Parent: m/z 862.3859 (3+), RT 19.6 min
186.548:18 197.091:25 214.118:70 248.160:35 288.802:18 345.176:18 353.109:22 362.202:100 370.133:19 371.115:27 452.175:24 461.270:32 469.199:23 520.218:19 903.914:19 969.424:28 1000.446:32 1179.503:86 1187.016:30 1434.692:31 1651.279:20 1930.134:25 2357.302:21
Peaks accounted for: 197.091 b2-17, 214.118 b2, 248.160 y2, 345.176 y3-17, 362.202 y3, 461.270 y4, 469.199 b5-18
Peptide: VNGDTVEEC[Carbamidomethyl]M[Oxidation]SNSGGTKQDVVNTK
How sure: 0.90
Mods: carbamidomethylation on C9 and oxidation on M10 | Monoisotopic mass: 2584.1381 Da | Share of listed intensity explained: 41% | Bonds covered: 4 of 23 | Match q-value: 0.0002 | Source protein: PA domain-containing protein (PHATRDRAFT_48084, B7G5X7) | Residues: 350-373 | Precursor neutral mass: 2584.136 Da | Residues the ladder does not order: V1-N2, G3-V20, T23-K24

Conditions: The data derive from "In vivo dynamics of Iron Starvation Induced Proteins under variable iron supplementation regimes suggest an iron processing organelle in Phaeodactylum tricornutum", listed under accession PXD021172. The sample was taken from Phaeodactylum tricornutum. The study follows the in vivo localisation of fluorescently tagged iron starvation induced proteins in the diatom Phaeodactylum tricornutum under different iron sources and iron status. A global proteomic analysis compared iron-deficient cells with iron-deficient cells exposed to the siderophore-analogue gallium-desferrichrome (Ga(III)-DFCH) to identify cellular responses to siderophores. Recorded for this sample: material: cells. Digestion: trypsin. Spectra from Q Exactive Plus.